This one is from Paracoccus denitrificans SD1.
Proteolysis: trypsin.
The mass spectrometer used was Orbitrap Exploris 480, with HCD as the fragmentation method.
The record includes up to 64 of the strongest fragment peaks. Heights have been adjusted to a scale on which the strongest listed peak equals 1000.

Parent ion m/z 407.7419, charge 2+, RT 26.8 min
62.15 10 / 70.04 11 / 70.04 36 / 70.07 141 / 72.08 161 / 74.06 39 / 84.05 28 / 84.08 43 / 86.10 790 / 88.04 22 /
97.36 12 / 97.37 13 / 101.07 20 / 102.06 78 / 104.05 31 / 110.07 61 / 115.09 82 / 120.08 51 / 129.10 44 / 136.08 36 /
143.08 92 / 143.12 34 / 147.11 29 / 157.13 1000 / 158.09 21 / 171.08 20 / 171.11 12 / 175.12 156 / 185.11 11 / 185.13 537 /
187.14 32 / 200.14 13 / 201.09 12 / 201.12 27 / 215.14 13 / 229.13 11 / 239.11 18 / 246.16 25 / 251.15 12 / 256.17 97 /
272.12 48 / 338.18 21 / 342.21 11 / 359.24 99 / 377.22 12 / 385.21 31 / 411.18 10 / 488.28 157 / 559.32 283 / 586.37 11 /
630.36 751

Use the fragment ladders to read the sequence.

The precursor is at m/z 407.7419, its charge is 2+, and its neutral mass is 813.469 Da.

y series read C-terminus first; origin at water plus a proton (19.018):
y1 175.12: +156.10 = R
y2 246.16: +71.04 = A
y3 359.24: +113.08 = L/I
y4 488.28: +129.04 = E
y5 559.32: +71.04 = A
y6 630.36: +71.04 = A
Between the last y ion and the whole peptide (MH+): 184.12 = a gap that could be A + L/I

b series read N-terminus first; origin at a proton (1.007):
b2 185.13: +184.12 = a gap that could be A + L/I
b3 256.17: +71.04 = A

What the steps support is [gap 184.12]AAELAR; they leave the rest open. L is written for L/I.

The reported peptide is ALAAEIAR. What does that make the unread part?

184.12 Da is AL, whose residues add up to 184.121.
The peptide's calculated mass is 813.471 Da.

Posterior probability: 99%
Labelled peaks: {"y1": 175.12, "y2": 246.16, "y3": 359.24, "y4": 488.28, "y5": 559.32, "y6": 630.36, "b2": 185.13, "b3": 256.17, "y1-NH3": 158.09, "y2-NH3": 229.13, "y3-NH3": 342.21, "a2": 157.13, "internal-AA-CO": 115.09, "internal-AA": 143.08, "internal-AE": 201.09, "internal-AAE": 272.12, "internal-LAAE": 385.21, "imm. E-H2O": 84.05, "imm. L/I": 86.10, "imm. E": 102.06}